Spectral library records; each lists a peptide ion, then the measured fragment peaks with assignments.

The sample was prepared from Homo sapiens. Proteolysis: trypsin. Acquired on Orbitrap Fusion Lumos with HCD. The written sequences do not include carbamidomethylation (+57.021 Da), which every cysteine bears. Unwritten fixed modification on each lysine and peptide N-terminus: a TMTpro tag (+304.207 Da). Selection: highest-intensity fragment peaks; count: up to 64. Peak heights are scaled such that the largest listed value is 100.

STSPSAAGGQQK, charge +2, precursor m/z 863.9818
114.033 6
156.756 5
178.240 20
185.406 6
195.847 6
230.170 44
233.180 10
279.953 6
298.065 7
305.214 32 [whole tag]
325.150 7
332.318 6
388.288 13
392.245 45 [b1]
451.319 62 [y1]
475.282 8 [b2-H2O]
493.294 38 [b2]
528.427 7
536.300 7
552.329 16 [a3]
562.317 14 [b3-H2O]
562.348 12 [y2-NH3]
564.603 7
574.322 9 [y9(2+)]
579.378 34 [y2]
580.325 85 [b3]
619.405 8
690.411 9 [y3-NH3]
694.108 7
707.435 11 [y3]
764.408 28 [b5]
764.458 28 [y4]
784.354 9
792.368 8
807.448 11 [a6]
817.438 12 [b6-H2O]
821.478 74 [y5]
835.447 42 [b6]
838.101 8
845.968 12
854.975 40 [precursor-H2O(2+)]
892.514 48 [y6]
906.483 59 [b7]
963.553 22 [y7]
991.516 8
1020.526 15 [b9]
1050.583 16 [y8]
1147.635 100 [y9]
1148.581 33 [b10]
1234.667 27 [y10]
1276.640 27 [b11]
1294.648 10
1335.717 26 [y11]
1412.699 9
1422.750 16
1494.782 12
1497.789 22
1548.797 16
1551.809 13
1553.818 12
1565.816 68
1566.815 81
1568.829 47
1569.827 89
Estimated confidence: 99%

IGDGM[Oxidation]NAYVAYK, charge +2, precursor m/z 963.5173
230.170 9
233.180 2
305.214 9 [whole tag]
388.287 2
390.303 8 [a1]
418.298 15 [b1]
433.273 2
451.319 16 [y1]
475.319 2 [b2]
490.747 2
508.341 2
532.340 2
590.346 15 [b3]
614.383 12 [y2]
647.368 3 [b4]
685.420 18 [y3]
730.405 2 [b5-CH4SO]
784.488 7 [y4]
790.435 3
844.447 3 [b6-CH4SO]
896.501 8
908.445 2 [b6]
915.484 5 [b7-CH4SO]
923.014 4
931.517 7 [precursor-CH4SO(2+)]
932.019 100
947.550 5 [y5]
948.554 5 [y5+i]
955.014 4
956.506 3
979.482 4 [b7]
1018.586 2 [y6]
1019.591 3 [y6+i]
1078.547 5 [b8-CH4SO]
1079.550 6 [b8-CH4SO+i]
1132.629 2 [y7]
1142.545 3 [b8]
1143.547 5
1177.616 5 [b9-CH4SO]
1178.618 8
1241.613 2 [b9]
1242.616 5
1248.652 3 [b10-CH4SO]
1249.654 5
1272.688 3 [y9-CH4SO]
1273.691 7
1312.650 2 [b10]
1313.652 4
1337.689 3
1412.717 3
1445.739 6
1476.722 2
1509.736 2
1558.819 2
1633.866 3
1701.892 6
1702.891 7
1704.902 4
1705.902 7
1706.906 9
1707.910 12
1765.893 3
1769.902 3
1771.908 5
Estimated confidence: 99%